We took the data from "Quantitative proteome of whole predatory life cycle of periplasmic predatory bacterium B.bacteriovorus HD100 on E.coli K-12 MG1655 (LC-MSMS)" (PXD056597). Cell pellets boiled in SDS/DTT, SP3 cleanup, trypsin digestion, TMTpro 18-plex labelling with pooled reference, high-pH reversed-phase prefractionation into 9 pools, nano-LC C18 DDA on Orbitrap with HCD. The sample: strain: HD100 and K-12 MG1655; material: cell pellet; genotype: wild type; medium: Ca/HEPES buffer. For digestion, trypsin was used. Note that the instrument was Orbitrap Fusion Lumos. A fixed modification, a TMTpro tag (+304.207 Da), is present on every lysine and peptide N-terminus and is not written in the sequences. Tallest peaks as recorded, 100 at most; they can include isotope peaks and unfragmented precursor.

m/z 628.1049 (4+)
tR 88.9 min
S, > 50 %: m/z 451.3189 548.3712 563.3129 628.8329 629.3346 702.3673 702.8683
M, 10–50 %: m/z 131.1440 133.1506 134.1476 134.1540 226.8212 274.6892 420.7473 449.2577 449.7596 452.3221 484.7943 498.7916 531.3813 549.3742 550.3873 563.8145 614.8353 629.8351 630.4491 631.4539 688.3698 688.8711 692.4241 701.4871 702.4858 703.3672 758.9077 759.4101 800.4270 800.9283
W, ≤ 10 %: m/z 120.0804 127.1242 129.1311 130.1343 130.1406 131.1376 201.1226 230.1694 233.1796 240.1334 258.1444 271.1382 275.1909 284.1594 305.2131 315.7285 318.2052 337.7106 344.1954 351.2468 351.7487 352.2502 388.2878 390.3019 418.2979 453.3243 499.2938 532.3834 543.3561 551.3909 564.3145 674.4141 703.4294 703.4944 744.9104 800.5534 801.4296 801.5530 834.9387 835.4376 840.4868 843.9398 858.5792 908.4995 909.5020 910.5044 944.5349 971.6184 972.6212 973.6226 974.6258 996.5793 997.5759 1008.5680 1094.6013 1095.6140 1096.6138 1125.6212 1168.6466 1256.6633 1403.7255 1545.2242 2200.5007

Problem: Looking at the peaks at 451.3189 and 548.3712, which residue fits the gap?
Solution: Delta = 97.0523; match: proline (P) (residue mass 97.0528).

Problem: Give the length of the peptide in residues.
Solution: 18 amino acid residues.

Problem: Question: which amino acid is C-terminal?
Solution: Lysine (K)

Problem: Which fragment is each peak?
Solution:
| m/z | ion |
|---|---|
| 120.0804 | F immonium |
| 127.1242 | reporter |
| 129.1311 | reporter |
| 130.1343 | reporter |
| 130.1406 | reporter |
| 131.1376 | reporter |
| 131.1440 | reporter |
| 133.1506 | reporter |
| 134.1476 | reporter |
| 134.1540 | reporter |
| 201.1226 | int SL |
| 240.1334 | int SLG-H2O |
| 258.1444 | int SLG |
| 274.6892 | y2++ |
| 275.1909 | y2++ isotope |
| 305.2131 | tag ion |
| 318.2052 | y3++ |
| 337.7106 | y4-H2O++ |
| 420.7473 | b5++ |
| 449.2577 | b6++ |
| 449.7596 | b6++ isotope |
| 451.3189 | y1 |
| 452.3221 | y1 isotope |
| 453.3243 | y1 2nd isotope |
| 498.7916 | b7++ |
| 499.2938 | b7++ isotope |
| 548.3712 | y2 |
| 549.3742 | y2 isotope |
| 563.3129 | b8++ |
| 563.8145 | b8++ isotope |
| 564.3145 | b8++ 2nd isotope |
| 674.4141 | y4-H2O |
| 692.4241 | y4 |
| 702.3673 | b10++ |
| 702.8683 | b10++ isotope |
| 703.3672 | b10++ 2nd isotope |
| 703.4294 | b4 |
| 758.9077 | b11++ |
| 759.4101 | b11++ isotope |
| 800.4270 | b12-H2O++ |
| 800.9283 | b12-H2O++ isotope |
| 801.4296 | b12-H2O++ 2nd isotope |
| 840.4868 | b5 |
| 843.9398 | b13-H2O++ |
| 996.5793 | b7 |
| 997.5759 | b7 isotope |
| 1125.6212 | b8 |
| 1256.6633 | b9 |
| 1403.7255 | b10 |

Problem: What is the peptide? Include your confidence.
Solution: {"VALDHGVEMFITSLGSPK": 0.99}
Probable co-eluting peptide: ILVAVGNISGIASVDDQVK [z=4] - b2 531.3813, y2 550.3873, b3 630.4491, b4 701.4871, b5 800.5534, y5 908.4995, b7 971.6184, y7 1094.6013